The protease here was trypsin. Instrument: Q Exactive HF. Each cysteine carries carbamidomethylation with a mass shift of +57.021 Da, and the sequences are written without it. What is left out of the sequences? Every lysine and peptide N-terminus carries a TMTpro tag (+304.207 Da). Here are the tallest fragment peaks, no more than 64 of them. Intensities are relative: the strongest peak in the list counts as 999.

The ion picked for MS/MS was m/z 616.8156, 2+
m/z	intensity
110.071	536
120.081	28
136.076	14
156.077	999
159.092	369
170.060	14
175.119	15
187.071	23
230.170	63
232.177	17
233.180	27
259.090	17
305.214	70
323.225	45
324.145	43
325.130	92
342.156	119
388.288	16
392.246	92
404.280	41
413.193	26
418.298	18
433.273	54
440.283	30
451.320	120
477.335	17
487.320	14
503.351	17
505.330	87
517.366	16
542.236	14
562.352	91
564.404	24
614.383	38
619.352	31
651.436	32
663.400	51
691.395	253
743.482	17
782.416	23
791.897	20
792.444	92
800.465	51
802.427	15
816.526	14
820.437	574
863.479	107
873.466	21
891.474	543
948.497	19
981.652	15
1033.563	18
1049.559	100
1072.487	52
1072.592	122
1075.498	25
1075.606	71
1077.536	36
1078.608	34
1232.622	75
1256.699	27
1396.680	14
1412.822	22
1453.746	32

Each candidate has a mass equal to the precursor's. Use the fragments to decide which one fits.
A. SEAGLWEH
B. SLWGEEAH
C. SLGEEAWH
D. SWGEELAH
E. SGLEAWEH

C, which is SLGEEAWH.

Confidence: 0.99
Assigned peaks: Imm-H 110.07, y1 156.08, Imm-W 159.09, int. GE 187.07, intact tag 305.21, y2-H2O 324.15, y2 342.16, b1 392.25, y3 413.19, a2 477.34, b2-H2O 487.32, b2 505.33, y4 542.24, b3 562.35, a4 663.40, b4 691.40, a5 792.44, b5-H2O 802.43, b5 820.44, a6 863.48, b6-H2O 873.47, b6 891.47, prec 1232.62